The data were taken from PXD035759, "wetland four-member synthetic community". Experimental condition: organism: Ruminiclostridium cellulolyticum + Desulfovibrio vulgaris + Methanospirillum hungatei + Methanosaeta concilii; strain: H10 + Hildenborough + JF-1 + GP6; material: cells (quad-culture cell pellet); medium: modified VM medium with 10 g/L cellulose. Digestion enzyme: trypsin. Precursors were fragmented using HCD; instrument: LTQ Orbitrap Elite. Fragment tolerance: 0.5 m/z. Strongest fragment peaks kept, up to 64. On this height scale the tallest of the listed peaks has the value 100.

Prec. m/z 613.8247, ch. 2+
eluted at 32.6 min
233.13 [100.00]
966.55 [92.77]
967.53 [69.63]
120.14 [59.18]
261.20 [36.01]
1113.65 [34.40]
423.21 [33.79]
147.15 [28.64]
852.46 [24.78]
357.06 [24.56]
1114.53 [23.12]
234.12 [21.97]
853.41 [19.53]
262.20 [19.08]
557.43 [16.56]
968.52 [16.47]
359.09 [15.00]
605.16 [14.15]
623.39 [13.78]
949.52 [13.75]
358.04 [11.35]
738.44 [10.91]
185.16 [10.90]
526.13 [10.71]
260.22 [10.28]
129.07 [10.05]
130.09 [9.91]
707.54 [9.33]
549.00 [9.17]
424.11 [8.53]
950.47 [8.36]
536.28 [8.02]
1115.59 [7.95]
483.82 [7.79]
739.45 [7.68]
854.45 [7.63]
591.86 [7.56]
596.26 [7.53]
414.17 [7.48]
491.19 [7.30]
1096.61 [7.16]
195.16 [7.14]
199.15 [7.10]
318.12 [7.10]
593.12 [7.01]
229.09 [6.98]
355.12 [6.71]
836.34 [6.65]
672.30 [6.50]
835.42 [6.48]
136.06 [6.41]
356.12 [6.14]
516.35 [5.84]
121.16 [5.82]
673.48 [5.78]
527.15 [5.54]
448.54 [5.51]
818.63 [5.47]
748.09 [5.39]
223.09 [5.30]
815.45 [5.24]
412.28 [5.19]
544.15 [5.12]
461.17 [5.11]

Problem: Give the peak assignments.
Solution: 120.14: imm F, 129.07: y1-H2O, 136.06: imm Y, 147.15: y1, 233.13: a2, 260.22: y2, 261.20: b2, 423.21: y3, 424.11: y3 13C, 483.82: y8++, 536.28: y4, 557.43: y9++, 605.16: precursor-H2O++, 623.39: y5, 738.44: y6, 835.42: y7-NH3, 852.46: y7, 949.52: y8-NH3 or b8-H2O, 966.55: y8, 1096.61: y9-NH3, 1113.65: y9, 1114.53: y9 13C

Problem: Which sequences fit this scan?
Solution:
- IFNNDSIYIK [near certain]

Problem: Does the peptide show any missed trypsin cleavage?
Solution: None were missed.